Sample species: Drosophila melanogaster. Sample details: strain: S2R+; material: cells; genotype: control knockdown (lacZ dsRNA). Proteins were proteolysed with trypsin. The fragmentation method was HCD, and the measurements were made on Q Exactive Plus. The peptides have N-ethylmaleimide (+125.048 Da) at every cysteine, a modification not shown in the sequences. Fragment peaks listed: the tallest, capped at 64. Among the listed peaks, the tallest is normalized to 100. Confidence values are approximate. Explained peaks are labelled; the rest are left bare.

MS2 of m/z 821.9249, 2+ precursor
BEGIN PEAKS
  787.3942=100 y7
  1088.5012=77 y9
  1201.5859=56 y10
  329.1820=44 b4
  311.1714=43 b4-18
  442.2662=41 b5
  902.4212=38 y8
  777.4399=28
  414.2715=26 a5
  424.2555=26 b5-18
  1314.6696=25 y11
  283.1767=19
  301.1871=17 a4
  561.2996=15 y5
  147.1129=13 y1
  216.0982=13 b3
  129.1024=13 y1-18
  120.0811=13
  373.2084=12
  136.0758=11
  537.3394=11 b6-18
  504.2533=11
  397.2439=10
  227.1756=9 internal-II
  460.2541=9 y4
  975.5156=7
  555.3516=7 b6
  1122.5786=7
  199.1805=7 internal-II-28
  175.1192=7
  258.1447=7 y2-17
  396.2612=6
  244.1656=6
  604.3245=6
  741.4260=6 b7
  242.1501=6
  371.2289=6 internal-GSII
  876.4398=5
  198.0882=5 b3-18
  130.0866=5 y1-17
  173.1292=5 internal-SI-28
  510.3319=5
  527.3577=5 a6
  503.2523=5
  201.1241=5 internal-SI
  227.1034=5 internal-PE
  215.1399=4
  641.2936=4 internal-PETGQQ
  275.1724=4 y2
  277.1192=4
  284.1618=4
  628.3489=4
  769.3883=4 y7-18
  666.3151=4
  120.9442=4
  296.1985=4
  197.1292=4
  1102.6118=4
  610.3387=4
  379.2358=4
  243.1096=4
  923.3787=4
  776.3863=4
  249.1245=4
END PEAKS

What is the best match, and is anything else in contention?
AGSIIIWDPETGQQK (confidence 0.99)

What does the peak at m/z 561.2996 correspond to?
m/z 561.2996 is y5: the last 5 residues (TGQQK), charge 1+.

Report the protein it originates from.
Protein Notchless (Nle, Q9VPR4), residues 182 to 196.